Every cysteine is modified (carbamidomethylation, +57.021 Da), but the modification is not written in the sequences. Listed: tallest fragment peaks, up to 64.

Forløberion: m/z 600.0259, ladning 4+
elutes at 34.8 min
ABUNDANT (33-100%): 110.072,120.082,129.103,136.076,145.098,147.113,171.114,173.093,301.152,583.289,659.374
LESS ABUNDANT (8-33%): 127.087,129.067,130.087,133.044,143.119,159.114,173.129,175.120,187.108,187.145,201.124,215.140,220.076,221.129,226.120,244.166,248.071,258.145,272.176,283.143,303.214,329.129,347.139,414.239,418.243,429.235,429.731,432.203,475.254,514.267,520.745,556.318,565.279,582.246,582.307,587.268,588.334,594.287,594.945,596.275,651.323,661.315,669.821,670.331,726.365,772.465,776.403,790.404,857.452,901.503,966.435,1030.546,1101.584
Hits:
#1 TAFFHVCTQNPQDSQW[+31.9898]DRK (0.35)
Precursor neutral mass: 2396.074 Da
Fragment assignments:
- 110.072: imm. H
- 120.082: imm. F
- 129.103: y1-18
- 130.087: y1-17
- 133.044: imm. C(cam)
- 145.098: a2
- 147.113: y1
- 173.093: b2
- 303.214: y2
- 418.243: y3
- 432.203: b7(2+)
- 587.268: y9-18(2+)
- 596.275: y9(2+)
- 966.435: y7

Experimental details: The sample was taken from Homo sapiens. Digestion enzyme: trypsin. Note that the data were acquired on Q Exactive with HCD fragmentation.